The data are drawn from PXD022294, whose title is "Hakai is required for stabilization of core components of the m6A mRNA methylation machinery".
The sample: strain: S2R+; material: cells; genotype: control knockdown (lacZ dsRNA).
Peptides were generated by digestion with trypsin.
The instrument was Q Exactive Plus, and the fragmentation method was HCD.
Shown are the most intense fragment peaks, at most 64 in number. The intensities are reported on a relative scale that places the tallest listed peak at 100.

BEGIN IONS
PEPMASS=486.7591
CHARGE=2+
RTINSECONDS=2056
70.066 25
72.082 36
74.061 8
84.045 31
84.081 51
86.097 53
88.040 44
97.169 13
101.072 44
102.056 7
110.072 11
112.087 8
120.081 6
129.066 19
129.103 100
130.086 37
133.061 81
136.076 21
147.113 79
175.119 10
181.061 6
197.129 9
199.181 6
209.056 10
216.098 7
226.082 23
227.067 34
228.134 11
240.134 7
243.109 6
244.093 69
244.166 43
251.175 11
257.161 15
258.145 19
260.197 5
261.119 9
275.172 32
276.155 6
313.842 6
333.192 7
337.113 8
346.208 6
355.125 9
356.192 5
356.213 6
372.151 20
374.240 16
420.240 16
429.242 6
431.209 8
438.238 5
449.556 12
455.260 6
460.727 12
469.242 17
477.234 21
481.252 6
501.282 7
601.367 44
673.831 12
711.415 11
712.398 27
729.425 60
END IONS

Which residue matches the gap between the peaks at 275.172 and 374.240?
Subtraction gives 99.068, which matches the residue mass of valine (V) (99.068).

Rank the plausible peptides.
DQQLNVQK
Posterior probability: 99%

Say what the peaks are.
* 72.082 = Imm-V
* 84.045 = Imm-Q-NH3
* 84.081 = Imm-K-NH3
* 86.097 = Imm-L/I
* 88.040 = a(1)
* 101.072 = Imm-Q
* 129.103 = y(1)-H2O
* 130.086 = y(1)-NH3
* 147.113 = y(1)
* 216.098 = a(2)
* 226.082 = b(2)-H2O
* 227.067 = b(2)-NH3
* 228.134 = internal LN
* 244.093 = b(2)
* 257.161 = y(2)-H2O
* 258.145 = y(2)-NH3
* 275.172 = y(2)
* 355.125 = b(3)-NH3
* 356.192 = internal QLN
* 372.151 = b(3)
* 374.240 = y(3)
* 429.242 = y(7)^2+
* 455.260 = internal QLNV
* 601.367 = y(5)
* 712.398 = y(6)-NH3
* 729.425 = y(6)